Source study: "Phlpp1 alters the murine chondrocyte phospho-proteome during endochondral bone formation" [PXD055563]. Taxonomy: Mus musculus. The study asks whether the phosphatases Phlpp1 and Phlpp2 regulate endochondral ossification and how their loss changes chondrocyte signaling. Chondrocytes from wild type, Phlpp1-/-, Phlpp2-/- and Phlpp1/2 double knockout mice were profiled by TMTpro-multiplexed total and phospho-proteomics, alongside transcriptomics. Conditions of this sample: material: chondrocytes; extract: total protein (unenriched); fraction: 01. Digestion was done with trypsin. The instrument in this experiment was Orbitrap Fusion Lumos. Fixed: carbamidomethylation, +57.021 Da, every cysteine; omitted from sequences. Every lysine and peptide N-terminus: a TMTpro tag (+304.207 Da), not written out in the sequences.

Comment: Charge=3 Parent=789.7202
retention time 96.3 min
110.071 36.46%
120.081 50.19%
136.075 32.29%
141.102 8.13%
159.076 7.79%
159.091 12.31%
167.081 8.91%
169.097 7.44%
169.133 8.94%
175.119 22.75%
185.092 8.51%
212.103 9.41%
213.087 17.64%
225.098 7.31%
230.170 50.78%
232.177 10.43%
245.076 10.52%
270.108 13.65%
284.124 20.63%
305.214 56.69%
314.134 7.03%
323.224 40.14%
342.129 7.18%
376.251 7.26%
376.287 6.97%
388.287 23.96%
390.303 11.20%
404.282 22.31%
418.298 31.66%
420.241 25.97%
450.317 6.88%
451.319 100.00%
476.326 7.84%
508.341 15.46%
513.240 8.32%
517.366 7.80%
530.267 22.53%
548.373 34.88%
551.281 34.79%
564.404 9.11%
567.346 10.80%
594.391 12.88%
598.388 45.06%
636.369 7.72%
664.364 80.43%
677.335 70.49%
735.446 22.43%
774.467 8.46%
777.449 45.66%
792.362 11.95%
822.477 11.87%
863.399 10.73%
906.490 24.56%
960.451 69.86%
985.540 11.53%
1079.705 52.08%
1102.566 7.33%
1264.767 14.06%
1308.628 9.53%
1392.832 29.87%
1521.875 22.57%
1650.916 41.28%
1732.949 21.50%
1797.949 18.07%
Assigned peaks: 120.081 -> F immonium, 175.119 -> y1+, 284.124 -> internal PAD, 305.214 -> tag ion, 420.241 -> b1+, 513.240 -> y5-NH3+, 530.267 -> y5+, 551.281 -> b2+, 636.369 -> a3+, 664.364 -> b3+, 677.335 -> y6+, 777.449 -> b4+, 792.362 -> y7+, 863.399 -> y8+, 906.490 -> b5+, 960.451 -> y9+, 1308.628 -> b9+
Putative peptide: DMLLEGTEDVPADFPNSGR
Assignment confidence: very high
Chemical formula: C95[13C]7H160N24[15N]2O36S
Theoretical neutral mass: 2366.1385 Da
Mass error: +0.1 ppm
Share of listed intensity explained: 38%
Bonds covered: 12 of 18
Protein match: Thyroid hormone receptor interactor 11 (Trip11, B2RY51)
Residues: 36-54
Species: Mus musculus